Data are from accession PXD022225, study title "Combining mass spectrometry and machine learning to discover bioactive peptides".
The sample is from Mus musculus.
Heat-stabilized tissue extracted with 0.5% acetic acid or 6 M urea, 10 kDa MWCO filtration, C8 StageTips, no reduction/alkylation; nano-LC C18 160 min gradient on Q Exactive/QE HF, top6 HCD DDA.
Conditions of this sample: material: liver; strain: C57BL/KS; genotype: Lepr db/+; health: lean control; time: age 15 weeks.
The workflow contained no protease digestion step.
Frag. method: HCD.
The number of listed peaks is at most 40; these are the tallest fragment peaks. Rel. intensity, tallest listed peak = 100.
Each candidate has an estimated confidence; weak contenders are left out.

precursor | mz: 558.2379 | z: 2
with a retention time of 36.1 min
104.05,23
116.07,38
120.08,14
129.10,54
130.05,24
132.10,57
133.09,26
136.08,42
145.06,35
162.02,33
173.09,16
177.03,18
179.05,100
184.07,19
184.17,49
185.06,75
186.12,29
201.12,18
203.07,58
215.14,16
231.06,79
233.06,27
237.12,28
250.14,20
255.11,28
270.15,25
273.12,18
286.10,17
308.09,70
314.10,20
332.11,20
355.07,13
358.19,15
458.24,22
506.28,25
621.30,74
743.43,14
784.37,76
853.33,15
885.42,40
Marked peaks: 132.10 (y1); 506.28 (y4); 621.30 (y5); 784.37 (y6); 885.42 (y7); 231.06 (b2); 332.11 (b3); 853.33 (b7); 314.10 (b3-H2O); 203.07 (a2); 104.05 (Imm-M); 136.08 (Imm-Y)
Interpretation: DDTYDRSML
Certainty: almost certain
Mods: none | Elemental formula: C45H70N12O19S | Calculated monoisotopic mass: 1114.4601 Da | Precursor error: +1.0 ppm | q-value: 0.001 | From protein: Carbonic anhydrase 3 (Ca3, P16015) | Protein positions: 71-79 | Organism: Mus musculus | Observed mass: 1114.461 Da | Order not shown by the fragments: R6-S7